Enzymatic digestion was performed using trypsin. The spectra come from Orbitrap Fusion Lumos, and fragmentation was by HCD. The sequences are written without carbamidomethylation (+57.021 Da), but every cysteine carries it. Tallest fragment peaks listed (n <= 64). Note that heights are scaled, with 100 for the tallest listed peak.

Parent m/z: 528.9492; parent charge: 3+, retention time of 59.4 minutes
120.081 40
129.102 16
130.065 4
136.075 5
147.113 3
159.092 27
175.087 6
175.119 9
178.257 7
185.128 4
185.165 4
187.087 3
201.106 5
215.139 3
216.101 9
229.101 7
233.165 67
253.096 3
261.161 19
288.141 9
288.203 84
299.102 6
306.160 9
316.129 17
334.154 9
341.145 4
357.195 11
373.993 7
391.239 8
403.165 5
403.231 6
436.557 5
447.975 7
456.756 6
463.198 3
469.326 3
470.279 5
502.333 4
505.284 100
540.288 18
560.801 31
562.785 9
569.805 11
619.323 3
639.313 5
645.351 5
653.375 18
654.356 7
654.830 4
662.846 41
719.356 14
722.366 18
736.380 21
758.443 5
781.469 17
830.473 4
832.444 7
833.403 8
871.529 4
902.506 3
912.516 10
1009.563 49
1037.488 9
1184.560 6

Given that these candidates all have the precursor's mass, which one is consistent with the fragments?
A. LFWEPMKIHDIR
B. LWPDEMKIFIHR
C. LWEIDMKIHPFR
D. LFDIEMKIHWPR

Final answer: A, LFWEPMKIHDIR.

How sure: confident
Peak labels: 505.284 (y8^2+); 288.203 (y2); 233.165 (a2); 1009.563 (y8); 662.846 (y10^2+); 120.081 (Imm-F); 560.801 (y9-18^2+); 159.092 (Imm-W); 736.380 (y11^2+); 261.161 (b2); 540.288 (y4); 722.366 (internal PMKIHD); 653.375 (y5); 781.469 (y6); 316.129 (internal WE); 569.805 (y9^2+); 357.195 (internal PMK); 912.516 (y7); 334.154 (internal FW); 175.119 (y1); 306.160 (internal FW-28); 391.239 (y6^2+); 229.101 (internal PM); 456.756 (y7^2+); 403.231 (y3); 201.106 (internal PM-28); 470.279 (internal PMKI); 463.198 (internal FWE); 253.096 (internal HD)